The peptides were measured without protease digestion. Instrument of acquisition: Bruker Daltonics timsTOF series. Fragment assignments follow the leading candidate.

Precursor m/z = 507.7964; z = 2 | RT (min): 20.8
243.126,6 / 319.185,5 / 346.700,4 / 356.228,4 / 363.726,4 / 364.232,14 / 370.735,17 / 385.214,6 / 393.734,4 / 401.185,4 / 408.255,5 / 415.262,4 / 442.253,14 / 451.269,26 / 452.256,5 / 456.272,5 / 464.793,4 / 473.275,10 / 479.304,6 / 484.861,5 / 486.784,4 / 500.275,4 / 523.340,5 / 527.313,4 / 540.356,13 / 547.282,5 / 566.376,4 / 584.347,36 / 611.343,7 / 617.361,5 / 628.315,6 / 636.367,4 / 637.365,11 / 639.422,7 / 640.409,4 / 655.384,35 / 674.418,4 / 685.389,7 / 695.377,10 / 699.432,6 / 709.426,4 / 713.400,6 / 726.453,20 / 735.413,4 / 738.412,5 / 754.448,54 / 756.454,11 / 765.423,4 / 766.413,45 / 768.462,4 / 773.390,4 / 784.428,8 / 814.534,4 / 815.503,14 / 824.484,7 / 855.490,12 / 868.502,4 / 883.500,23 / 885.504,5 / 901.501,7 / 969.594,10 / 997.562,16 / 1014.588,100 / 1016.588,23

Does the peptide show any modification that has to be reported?
No, none.

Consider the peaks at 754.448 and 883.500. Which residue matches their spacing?
Measured gap 129.052 versus residue mass 129.043: a match to glutamate (E).

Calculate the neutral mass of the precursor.
It comes to 1013.578 Da, via (m/z − 1.00728) × 2.

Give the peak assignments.
| m/z | ion |
|---|---|
| 243.13 | y2-18 |
| 319.19 | b6-18^2 |
| 385.21 | b3 |
| 393.73 | y7^2 |
| 442.25 | b8^2 |
| 456.27 | b4 |
| 584.35 | b5 |
| 637.37 | b6-18 |
| 655.38 | b6 |
| 726.45 | a7 |
| 754.45 | b7 |
| 768.46 | y7-18 |
| 855.49 | a8 |
| 883.50 | b8 |
| 1014.59 | parent |

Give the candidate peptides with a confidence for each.
DLRAKAVEL 99%

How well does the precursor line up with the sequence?
The error is -8.6 ppm relative to the theoretical m/z of 507.8007.

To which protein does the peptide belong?
ATP-dependent DNA helicase Q5 (RECQL5, O94762), residues 575 to 583.

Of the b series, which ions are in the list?
b3, b4, b5, b6, b7 and b8.

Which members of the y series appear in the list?
y7.